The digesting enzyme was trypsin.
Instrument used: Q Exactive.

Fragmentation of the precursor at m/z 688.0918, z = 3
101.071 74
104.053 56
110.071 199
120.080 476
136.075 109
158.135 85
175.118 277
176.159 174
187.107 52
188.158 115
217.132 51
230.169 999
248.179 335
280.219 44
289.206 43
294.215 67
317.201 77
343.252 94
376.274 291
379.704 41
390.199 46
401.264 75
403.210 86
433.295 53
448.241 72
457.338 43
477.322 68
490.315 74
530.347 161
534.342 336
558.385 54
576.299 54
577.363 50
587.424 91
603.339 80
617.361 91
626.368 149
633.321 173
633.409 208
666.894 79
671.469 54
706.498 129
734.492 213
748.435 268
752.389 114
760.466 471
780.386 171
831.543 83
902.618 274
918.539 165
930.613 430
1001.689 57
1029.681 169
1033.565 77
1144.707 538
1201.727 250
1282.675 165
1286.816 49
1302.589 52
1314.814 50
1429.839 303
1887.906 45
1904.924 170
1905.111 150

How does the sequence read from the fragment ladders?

With m/z 688.0918 and charge 3+, the precursor has a neutral mass of 2061.254 Da.

The y ions, taken from the C-terminus, build up from water plus a proton (19.018):
y1 376.274: +357.256 = K(+229.16)
y2 477.322: +101.048 = T
y3 534.342: +57.020 = G
y4 633.409: +99.067 = V
y5 748.435: +115.026 = D
y7 918.539: +170.104 = a mass that would fit A + V, or G + L/I
y8 1033.565: +115.026 = a mass that would fit D
What remains between the final y ion and the whole peptide (MH+)? 1028.70 = unidentified residues

Series: b; read from: N-terminus; start: a proton (1.007):
b1 587.424: +586.417 = K(+229.16) with the terminal +229.16
b2 734.492: +147.068 = F
b3 831.543: +97.051 = P
b4 930.613: +99.070 = V
b5 1029.681: +99.068 = V
b6 1144.707: +115.026 = a mass that would fit D
b7 1201.727: +57.020 = G
b8 1314.814: +113.087 = L/I
b9 1429.839: +115.025 = D

That gives (tmt)-K(tmt)FPVV{115.026}GLDVGTK(tmt); these steps do not settle the rest. L = Leu or Ile.

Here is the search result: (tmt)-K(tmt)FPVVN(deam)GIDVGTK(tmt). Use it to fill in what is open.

- N(deam): calculated 115.027, observed 115.026
Whole peptide: calculated 2061.244 Da, measured 2061.254.

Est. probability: 0.90
Annotated peaks:
m/z 376.274: y1
m/z 477.322: y2
m/z 534.342: y3
m/z 633.409: y4
m/z 748.435: y5
m/z 918.539: y7
m/z 1033.565: y8
m/z 587.424: b1
m/z 294.215: b1++
m/z 734.492: b2
m/z 831.543: b3
m/z 930.613: b4
m/z 1029.681: b5
m/z 1144.707: b6
m/z 1201.727: b7
m/z 1314.814: b8
m/z 1429.839: b9
m/z 706.498: a2
m/z 902.618: a4
m/z 1001.689: a5
m/z 1286.816: a8
m/z 120.080: imm. F
m/z 230.169: whole tag